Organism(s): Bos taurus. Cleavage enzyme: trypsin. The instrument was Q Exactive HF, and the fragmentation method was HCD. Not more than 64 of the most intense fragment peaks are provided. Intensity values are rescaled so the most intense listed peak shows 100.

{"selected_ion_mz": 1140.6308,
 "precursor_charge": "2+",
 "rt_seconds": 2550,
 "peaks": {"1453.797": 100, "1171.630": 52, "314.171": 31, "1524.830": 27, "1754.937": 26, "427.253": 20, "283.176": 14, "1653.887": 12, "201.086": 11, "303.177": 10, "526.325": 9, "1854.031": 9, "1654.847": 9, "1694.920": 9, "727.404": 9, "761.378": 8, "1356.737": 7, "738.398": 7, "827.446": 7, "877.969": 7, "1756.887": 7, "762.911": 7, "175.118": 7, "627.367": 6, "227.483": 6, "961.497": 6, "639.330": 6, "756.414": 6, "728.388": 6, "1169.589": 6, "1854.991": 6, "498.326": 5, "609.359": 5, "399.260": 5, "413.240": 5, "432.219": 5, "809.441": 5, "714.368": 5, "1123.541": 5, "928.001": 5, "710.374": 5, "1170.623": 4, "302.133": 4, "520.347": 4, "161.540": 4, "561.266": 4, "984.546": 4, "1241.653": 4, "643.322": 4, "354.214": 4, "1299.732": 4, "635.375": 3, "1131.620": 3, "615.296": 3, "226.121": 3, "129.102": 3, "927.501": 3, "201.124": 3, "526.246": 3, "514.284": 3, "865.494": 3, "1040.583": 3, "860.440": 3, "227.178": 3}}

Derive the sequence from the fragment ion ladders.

Precursor record: m/z 1140.6308 | charge 2+ | neutral mass 2279.247 Da.

Starting from water plus a proton (19.018), the y series reads from the C-terminus:
y1 175.118: +156.100 = R
y2 303.177: +128.059 = Q
y3 432.219: +129.042 = E
y4 561.266: +129.047 = E
y6 761.378: +200.112 = a gap (could be L/I + S, or T + V, in either order)
y7 860.440: +99.062 = V
y8 961.497: +101.057 = T
y10 1171.630: +210.133 = a gap (could be L/I + P, in either order)
y11 1299.732: +128.102 = K
y12 1356.737: +57.005 = G
y13 1453.797: +97.060 = P
y14 1524.830: +71.033 = A
y15 1653.887: +129.057 = E
y16 1754.937: +101.050 = T
Remaining mass between the last y ion and MH+: 525.32 = a gap of unknown composition

b ions read from the N-terminal end; the starting point is a proton (1.007):
b2 201.086: +200.079 = a gap (could be A + E, in either order)
b3 314.171: +113.085 = L/I
b4 427.253: +113.082 = L/I
b5 526.325: +99.072 = V
b6 627.367: +101.042 = T
b7 756.414: +129.047 = E
b8 827.446: +71.032 = A

Putting the steps together: <gap 200.079>LLVTEAPGK<gap 210.133>TV<gap 200.112>EEQR. This is not a full sequence. Read L as L or I.

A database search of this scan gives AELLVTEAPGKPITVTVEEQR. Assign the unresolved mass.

AE weighs 200.080, for the gap of 200.079.
PI weighs 210.137, for the gap of 210.133.
TV weighs 200.116, for the gap of 200.112.
Its calculated mass is 2279.237 Da, and the precursor gives 2279.247.

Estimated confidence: 99%
Peak annotations: {"175.118": "y(1)", "201.086": "b(2)", "201.124": "int VT", "283.176": "int PGK", "302.133": "int TEA", "303.177": "y(2)", "314.171": "b(3)", "354.214": "int APGK", "399.260": "a(4)", "427.253": "b(4)", "432.219": "y(3)", "498.326": "a(5)", "526.325": "b(5)", "561.266": "y(4)", "609.359": "b(6)-18", "627.367": "b(6)", "727.404": "y(13)^2", "738.398": "b(7)-18", "756.414": "b(7)", "761.378": "y(6)", "762.911": "y(14)^2", "809.441": "b(8)-18", "827.446": "b(8)", "860.440": "y(7)", "877.969": "y(16)^2", "927.501": "y(17)^2", "928.001": "y(17)^2+i", "961.497": "y(8)", "1040.583": "y(19)^2", "1131.620": "p-18^2", "1171.630": "y(10)", "1299.732": "y(11)", "1356.737": "y(12)", "1453.797": "y(13)", "1524.830": "y(14)", "1653.887": "y(15)", "1754.937": "y(16)", "1854.031": "y(17)"}